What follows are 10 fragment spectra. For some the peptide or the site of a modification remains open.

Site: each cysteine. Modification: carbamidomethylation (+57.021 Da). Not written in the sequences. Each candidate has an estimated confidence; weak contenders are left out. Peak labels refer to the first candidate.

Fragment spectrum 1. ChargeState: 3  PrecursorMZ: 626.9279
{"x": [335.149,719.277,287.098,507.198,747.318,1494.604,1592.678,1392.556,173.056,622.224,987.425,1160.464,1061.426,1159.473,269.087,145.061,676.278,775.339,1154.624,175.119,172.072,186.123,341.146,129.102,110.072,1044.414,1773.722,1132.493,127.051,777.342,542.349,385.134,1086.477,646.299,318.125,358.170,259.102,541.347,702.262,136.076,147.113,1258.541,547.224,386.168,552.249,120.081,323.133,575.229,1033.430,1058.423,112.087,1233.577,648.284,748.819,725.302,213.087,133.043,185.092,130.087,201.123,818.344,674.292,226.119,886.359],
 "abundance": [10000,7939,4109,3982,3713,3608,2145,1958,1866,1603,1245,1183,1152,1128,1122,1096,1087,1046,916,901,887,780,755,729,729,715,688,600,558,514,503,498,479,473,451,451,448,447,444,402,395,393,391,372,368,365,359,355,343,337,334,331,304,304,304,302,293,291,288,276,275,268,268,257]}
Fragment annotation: 112.087 is Imm-R-NH3 | 133.043 is Imm-C(cam) | 145.061 is a_2 | 172.072 is internal-GN | 173.056 is b_2 | 175.119 is y_1 | 185.092 is internal-PD-CO | 201.123 is internal-VT | 213.087 is internal-PD | 259.102 is a_3 | 269.087 is b_3-H2O | 287.098 is b_3 | 318.125 is y_2-NH3 | 335.149 is y_2 | 358.170 is a_4 | 385.134 is internal-PDGD | 386.168 is b_4 | 507.198 is y_4 | 552.249 is y_9^2 | 622.224 is y_5 | 719.277 is y_6 | 818.344 is y_7 | 1033.430 is a_9 | 1044.414 is b_9-NH3 | 1061.426 is b_9 | 1392.556 is y_11 | 1592.678 is y_13
Rank 1: DGNVTCEREVPDGDCR
Estimated probability: 0.99
Monoisotopic mass: 1877.7632 Da

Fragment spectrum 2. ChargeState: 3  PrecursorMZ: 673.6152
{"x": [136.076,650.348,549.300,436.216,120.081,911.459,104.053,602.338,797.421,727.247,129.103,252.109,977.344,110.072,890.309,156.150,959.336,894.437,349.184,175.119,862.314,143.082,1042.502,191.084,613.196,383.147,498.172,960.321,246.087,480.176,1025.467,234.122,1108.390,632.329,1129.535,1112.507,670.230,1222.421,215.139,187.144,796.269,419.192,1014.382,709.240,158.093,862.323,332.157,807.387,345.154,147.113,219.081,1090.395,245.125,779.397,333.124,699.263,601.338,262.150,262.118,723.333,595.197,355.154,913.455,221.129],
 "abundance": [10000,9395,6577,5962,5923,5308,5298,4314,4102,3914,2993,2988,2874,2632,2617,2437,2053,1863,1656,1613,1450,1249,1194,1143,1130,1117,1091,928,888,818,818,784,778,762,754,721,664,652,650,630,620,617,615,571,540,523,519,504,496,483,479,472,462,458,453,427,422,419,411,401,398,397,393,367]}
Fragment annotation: 104.053 is Imm-M | 110.072 is Imm-H | 120.081 is Imm-F | 136.076 is Imm-Y | 158.093 is y_1-NH3 | 175.119 is y_1 | 187.144 is internal-TL-CO | 191.084 is internal-SM-CO | 215.139 is internal-TL | 219.081 is internal-SM | 234.122 is internal-NF-CO | 245.125 is y_2-NH3 | 252.109 is b_3 | 262.118 is internal-NF | 262.150 is y_2 | 332.157 is y_3-NH3 | 333.124 is internal-SMN | 349.184 is y_3 | 355.154 is a_4 | 383.147 is b_4 | 419.192 is y_4-NH3 | 436.216 is y_4 | 480.176 is b_10-H2O^2 | 498.172 is b_5 | 549.300 is y_5 | 595.197 is b_6-H2O | 613.196 is b_6 | 632.329 is y_6-H2O | 650.348 is y_6 | 670.230 is b_7 | 709.240 is b_8-H2O | 727.247 is b_8 | 779.397 is y_7-H2O | 797.421 is y_7 | 862.314 is a_9 | 890.309 is b_9 | 894.437 is y_8-NH3 | 911.459 is y_8 | 959.336 is b_10-H2O | 977.344 is b_10 | 1025.467 is y_9-NH3 | 1042.502 is y_9 | 1108.390 is b_11 | 1112.507 is y_10-NH3 | 1129.535 is y_10 | 1222.421 is b_12
Rank 1: GGHMDDGGYSMNFTLSSSR
Estimated probability: 0.99
Monoisotopic mass: 2017.8258 Da

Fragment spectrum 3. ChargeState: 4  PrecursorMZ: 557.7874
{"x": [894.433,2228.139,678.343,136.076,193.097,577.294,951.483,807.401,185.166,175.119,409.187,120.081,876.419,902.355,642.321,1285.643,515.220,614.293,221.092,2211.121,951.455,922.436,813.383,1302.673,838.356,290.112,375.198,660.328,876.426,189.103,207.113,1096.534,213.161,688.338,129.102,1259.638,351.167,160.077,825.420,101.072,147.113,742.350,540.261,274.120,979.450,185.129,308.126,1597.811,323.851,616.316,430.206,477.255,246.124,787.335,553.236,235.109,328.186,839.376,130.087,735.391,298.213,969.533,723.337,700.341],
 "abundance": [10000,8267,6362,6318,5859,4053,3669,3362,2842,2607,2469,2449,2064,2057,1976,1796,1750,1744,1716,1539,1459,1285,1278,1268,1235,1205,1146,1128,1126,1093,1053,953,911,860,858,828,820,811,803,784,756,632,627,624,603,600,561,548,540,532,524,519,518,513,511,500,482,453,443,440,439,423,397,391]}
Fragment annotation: 101.072 is Imm-Q | 120.081 is Imm-F | 175.119 is y_1 | 323.851 is y_8^3 | 515.220 is b_4 | 614.293 is b_5 | 616.316 is y_10^2 | 735.391 is y_13-NH3^2 | 742.350 is b_6 | 813.383 is b_7 | 969.533 is y_8 | 1285.643 is y_11-NH3 | 1302.673 is y_11 | 1597.811 is y_14-NH3 | 2228.139 is prec
Rank 1: NRDEVQALAFDEQRRPGAR
Estimated probability: 0.90
Monoisotopic mass: 2227.1206 Da

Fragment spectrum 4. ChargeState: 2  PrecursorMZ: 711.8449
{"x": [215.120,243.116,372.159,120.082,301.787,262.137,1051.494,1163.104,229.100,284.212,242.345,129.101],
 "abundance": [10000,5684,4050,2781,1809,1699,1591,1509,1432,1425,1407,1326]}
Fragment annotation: 120.082 is Imm-F | 1051.494 is y_8
Rank 1: KDAGLCFPDFPR
Estimated probability: 0.60
Other possibilities: another sequence or form (confidence 0.40)

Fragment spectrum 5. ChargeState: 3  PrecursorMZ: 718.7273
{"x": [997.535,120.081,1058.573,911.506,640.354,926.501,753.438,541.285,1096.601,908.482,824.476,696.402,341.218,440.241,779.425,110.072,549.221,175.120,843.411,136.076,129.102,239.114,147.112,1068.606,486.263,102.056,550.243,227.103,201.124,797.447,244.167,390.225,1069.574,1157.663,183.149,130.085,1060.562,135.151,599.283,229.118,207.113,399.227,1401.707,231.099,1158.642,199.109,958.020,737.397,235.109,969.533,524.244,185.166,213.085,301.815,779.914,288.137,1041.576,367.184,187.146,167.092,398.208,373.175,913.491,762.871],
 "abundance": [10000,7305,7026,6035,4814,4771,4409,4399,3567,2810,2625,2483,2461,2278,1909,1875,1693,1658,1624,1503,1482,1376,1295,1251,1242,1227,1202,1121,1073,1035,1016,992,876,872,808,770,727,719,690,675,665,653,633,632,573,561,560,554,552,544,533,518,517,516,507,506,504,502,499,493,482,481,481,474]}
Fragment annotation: 102.056 is Imm-E | 110.072 is Imm-H | 120.081 is Imm-F | 175.120 is y_1 | 201.124 is internal-VT | 207.113 is internal-FS-CO | 229.118 is internal-DL | 231.099 is internal-TE | 235.109 is internal-FS | 390.225 is b_7-H2O^2 | 399.227 is b_7^2 | 440.241 is y_4 | 486.263 is b_4 | 541.285 is y_5 | 640.354 is y_6 | 696.402 is b_6 | 753.438 is y_7 | 797.447 is b_7 | 824.476 is y_8 | 908.482 is b_8-H2O | 911.506 is y_9 | 926.501 is b_8 | 969.533 is a_9 | 997.535 is b_9 | 1058.573 is y_10 | 1068.606 is a_10 | 1096.601 is b_10 | 1157.663 is y_11
Rank 1: TRDLPITEAVFSALVTGHAR
Estimated probability: 0.99
Monoisotopic mass: 2153.1593 Da

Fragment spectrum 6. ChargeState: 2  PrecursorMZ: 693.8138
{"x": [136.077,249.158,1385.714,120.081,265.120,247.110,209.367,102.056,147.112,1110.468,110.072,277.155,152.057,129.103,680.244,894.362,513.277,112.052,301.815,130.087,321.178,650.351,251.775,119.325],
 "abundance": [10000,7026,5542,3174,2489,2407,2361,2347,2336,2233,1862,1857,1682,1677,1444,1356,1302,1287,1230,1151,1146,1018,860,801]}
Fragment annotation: no ion series assigned
Rank 1: not identified

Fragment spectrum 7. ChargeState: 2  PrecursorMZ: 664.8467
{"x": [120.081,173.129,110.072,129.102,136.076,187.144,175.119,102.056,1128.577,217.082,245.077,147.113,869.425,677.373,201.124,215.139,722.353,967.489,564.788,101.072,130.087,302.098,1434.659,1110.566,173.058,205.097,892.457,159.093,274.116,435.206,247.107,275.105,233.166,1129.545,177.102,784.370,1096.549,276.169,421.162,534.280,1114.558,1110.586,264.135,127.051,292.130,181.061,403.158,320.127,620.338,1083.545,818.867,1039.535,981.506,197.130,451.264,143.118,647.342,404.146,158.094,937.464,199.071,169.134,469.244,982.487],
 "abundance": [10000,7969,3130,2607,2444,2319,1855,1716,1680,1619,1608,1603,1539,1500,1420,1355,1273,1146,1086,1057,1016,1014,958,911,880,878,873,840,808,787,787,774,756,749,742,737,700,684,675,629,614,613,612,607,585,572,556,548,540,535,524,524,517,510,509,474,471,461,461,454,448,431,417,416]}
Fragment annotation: no ion series assigned
Rank 1: no confident match

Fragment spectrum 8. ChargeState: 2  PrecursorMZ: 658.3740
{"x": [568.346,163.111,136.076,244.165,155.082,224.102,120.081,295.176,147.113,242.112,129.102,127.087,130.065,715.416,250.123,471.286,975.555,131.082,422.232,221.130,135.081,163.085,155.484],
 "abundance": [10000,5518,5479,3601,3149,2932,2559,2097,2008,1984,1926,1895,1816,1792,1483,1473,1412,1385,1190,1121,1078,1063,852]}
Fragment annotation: no ion series assigned
Rank 1: unidentified

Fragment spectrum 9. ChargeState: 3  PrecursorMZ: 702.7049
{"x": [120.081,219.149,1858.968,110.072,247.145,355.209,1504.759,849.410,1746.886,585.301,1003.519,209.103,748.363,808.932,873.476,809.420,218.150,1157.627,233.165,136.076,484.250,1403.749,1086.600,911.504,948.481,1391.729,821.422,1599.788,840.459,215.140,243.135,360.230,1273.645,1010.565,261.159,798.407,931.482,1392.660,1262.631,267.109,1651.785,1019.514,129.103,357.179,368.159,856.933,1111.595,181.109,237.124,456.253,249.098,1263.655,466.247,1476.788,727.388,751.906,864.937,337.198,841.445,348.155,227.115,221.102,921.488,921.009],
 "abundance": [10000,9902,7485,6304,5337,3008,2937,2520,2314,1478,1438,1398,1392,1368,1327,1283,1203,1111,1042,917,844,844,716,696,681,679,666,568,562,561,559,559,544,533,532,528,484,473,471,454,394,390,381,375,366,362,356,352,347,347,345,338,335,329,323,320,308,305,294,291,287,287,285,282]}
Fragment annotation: no ion series assigned
Rank 1: no peptide assigned

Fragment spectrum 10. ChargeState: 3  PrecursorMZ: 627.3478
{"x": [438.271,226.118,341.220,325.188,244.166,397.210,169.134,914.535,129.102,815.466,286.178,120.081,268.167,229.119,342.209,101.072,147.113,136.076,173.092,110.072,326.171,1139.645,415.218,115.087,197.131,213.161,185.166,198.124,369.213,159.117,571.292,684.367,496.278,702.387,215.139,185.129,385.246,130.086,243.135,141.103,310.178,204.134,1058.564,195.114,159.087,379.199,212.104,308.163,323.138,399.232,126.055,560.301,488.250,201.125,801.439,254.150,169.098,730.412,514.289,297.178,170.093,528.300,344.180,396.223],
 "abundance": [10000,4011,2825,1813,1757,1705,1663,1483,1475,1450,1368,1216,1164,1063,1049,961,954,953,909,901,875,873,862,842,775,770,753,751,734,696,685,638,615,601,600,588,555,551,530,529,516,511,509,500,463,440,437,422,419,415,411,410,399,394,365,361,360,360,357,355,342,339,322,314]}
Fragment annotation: no ion series assigned
Rank 1: no confident match

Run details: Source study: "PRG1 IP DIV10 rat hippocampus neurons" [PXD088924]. Sample: Rattus norvegicus. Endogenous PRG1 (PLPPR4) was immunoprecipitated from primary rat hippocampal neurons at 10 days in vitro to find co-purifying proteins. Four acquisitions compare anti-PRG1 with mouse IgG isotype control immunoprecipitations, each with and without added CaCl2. The digestion used trypsin. Measurements were performed with Q Exactive HF-X as the instrument. These are deconvoluted peaks, so an ion of higher charge, the precursor included, can appear at its 1+ m/z.